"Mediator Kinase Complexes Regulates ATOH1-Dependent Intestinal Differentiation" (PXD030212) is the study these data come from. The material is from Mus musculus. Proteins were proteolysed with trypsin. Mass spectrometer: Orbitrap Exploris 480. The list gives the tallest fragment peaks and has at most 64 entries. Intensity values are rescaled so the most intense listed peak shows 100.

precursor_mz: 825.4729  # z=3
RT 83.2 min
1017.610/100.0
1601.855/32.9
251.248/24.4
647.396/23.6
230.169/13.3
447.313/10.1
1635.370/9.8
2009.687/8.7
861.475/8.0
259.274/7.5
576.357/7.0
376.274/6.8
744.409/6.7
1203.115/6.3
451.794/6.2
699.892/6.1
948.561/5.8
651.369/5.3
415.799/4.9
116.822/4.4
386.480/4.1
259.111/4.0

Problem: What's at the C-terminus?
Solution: Lysine (K)

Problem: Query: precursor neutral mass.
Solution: That works out to 2473.397 Da: (m/z − 1.00728) × 3.

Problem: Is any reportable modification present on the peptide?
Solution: Yes. On the peptide: a TMT 6/10/11-plex tag on the N-terminus, a TMT 6/10/11-plex tag on K3 and a TMT 6/10/11-plex tag on K17.

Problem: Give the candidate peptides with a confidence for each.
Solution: (+229.16)-SLK(+229.16)DDPSQSANLLAEAK(+229.16)
Chance of being right: 0.99

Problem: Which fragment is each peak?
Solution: whole tag = 230.169 | y1 = 376.274 | y2 = 447.313 | b4^2+ = 451.794 | y3 = 576.357 | y4 = 647.396 | b9-H2O^2+ = 699.892 | b10^2+ = 744.409 | b5 = 1017.610 | b11 = 1601.855

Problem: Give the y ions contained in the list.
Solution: y1, y2, y3 and y4.

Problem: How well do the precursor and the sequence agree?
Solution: A theoretical m/z of 825.4738 puts the error at -1.1 ppm.

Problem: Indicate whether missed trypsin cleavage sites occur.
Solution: Yes, 1; the enzyme did not cut after K3.

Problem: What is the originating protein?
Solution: Immunoglobulin G-binding protein A (spa, P38507, Staphylococcus aureus), residues 186 to 202.